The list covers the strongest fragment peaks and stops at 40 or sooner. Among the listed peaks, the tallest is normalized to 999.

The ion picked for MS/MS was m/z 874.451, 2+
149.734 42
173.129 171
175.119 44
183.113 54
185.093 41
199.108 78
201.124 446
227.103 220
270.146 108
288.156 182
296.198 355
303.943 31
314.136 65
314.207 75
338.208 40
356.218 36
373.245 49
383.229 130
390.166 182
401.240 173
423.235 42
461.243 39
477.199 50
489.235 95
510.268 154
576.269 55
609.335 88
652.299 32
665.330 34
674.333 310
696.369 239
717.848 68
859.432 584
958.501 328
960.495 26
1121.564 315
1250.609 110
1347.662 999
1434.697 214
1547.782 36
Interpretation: ISLSPEYVYSVSTFR (prob. 99%)
Modified residues: none; Monoisotopic mass: 1746.8829 Da; Bonds covered: 12 of 14; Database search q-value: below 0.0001; Taxon: Mus musculus; Order not shown by the fragments: I1-S2, T13-F14
Ion assignments:
149.734 42 none
173.129 171 a2
175.119 44 y1
183.113 54 b2-H2O
185.093 41 internal SP
199.108 78 internal PE-CO
201.124 446 b2
227.103 220 internal PE
270.146 108 internal SLS-H2O
288.156 182 internal SLS
296.198 355 b3-H2O
303.943 31 none
314.136 65 internal SPE
314.207 75 b3
338.208 40 none
356.218 36 none
373.245 49 a4
383.229 130 b4-H2O
390.166 182 internal PEY
401.240 173 b4
423.235 42 y3
461.243 39 none
477.199 50 internal SPEY
489.235 95 internal PEYV
510.268 154 y4
576.269 55 none
609.335 88 y5
652.299 32 internal PEYVY
665.330 34 y11-H2O²⁺
674.333 310 y11²⁺
696.369 239 y6
717.848 68 y12²⁺
859.432 584 y7
958.501 328 y8
960.495 26 none
1121.564 315 y9
1250.609 110 y10
1347.662 999 y11
1434.697 214 y12
1547.782 36 y13

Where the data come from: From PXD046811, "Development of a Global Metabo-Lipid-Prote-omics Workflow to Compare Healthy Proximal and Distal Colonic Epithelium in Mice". Sample organism: Mus musculus. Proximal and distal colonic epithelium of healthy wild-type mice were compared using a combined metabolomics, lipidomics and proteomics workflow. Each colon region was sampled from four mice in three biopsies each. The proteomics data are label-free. The sample: genotype: wild type; health: healthy. The protein sample was treated with trypsin for digestion. Measured on Q Exactive HF-X (HCD).